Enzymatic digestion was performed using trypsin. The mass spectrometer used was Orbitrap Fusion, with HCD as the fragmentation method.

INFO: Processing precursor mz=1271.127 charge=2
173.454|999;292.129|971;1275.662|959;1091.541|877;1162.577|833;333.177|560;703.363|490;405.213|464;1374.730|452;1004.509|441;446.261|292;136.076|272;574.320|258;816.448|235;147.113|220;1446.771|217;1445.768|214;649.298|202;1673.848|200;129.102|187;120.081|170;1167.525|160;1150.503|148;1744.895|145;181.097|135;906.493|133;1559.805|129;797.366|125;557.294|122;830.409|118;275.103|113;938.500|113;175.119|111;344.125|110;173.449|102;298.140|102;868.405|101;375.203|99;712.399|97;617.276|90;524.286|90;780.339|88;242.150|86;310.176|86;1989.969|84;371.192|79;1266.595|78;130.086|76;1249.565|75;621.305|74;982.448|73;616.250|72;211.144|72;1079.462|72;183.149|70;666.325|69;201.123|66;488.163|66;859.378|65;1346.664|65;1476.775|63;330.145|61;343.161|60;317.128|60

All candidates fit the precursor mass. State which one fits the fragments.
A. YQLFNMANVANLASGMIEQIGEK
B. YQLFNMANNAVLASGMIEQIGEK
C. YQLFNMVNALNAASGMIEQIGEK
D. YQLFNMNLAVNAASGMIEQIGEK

Answer: B
b and y ion matches: 21 for A, 24 for B, 15 for C and 15 for D.

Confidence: 99%
Fragment matches: 292.13 [b2], 1275.66 [y12], 1091.54 [y10], 1162.58 [y11], 333.18 [y3], 703.36 [y6], 405.21 [b3], 1374.73 [y13], 1004.51 [y9], 446.26 [y4], 136.08 [imm. Y], 574.32 [y5], 816.45 [y7], 147.11 [y1], 1446.77 [y14 13C], 1445.77 [y14], 649.30 [b5-NH3], 1673.85 [y16], 129.10 [y1-H2O], 120.08 [imm. F], 1167.53 [b10], 1150.50 [b10-NH3], 1744.90 [y17], 1559.81 [y15], 797.37 [b6], 557.29 [y5-NH3], 275.10 [b2-NH3], 868.41 [b7], 375.20 [internal-LFN], 780.34 [b6-NH3], 242.15 [internal-QL], 1989.97 [y19], 371.19 [internal-IEQ], 1266.60 [b11], 130.09 [y1-NH3], 1249.57 [b11-NH3], 982.45 [b8], 1079.46 [b9-NH3], 666.33 [b5], 317.13 [internal-NMA]